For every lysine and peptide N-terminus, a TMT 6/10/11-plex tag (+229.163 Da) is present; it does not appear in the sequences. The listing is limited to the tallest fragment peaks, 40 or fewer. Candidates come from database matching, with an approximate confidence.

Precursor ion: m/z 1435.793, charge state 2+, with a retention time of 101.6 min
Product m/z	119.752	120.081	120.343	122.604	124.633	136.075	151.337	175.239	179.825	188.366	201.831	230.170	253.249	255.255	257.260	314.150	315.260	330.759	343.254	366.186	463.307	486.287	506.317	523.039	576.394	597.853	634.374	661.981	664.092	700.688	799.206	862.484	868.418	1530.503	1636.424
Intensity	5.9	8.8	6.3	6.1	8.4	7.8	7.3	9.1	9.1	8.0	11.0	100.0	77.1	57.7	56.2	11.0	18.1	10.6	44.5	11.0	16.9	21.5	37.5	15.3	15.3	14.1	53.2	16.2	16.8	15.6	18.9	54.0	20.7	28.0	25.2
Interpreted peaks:
| m/z | ion |
|---|---|
| 463.307 | y2 +SK |
| 576.394 | y3 +L |
| 343.254 | b1 +L |
| 506.317 | b2 +Y |
| 634.374 | b3 +Q |
| 862.484 | b5 +VE |
| 315.260 | a1 |
| 136.075 | immonium Y |
| 230.170 | cleaved tag |
Top hit: LYQVEYAMEAIGNAGTAIGILSK
Certainty: 90%
Alternative assignments: -
PTMs: only the fixed ones
Matched intensity: 41%
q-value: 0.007
Observed mass: 2869.571 Da
Stretches of unproven order: V4-E5, Y6-I20, S22-K23

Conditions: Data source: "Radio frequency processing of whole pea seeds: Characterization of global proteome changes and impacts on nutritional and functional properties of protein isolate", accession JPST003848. Taxonomy: Lathyrus oleraceus subsp. oleraceus. Sample details: material: seed protein isolate. Proteins were proteolysed with trypsin. These spectra were measured on Q Exactive.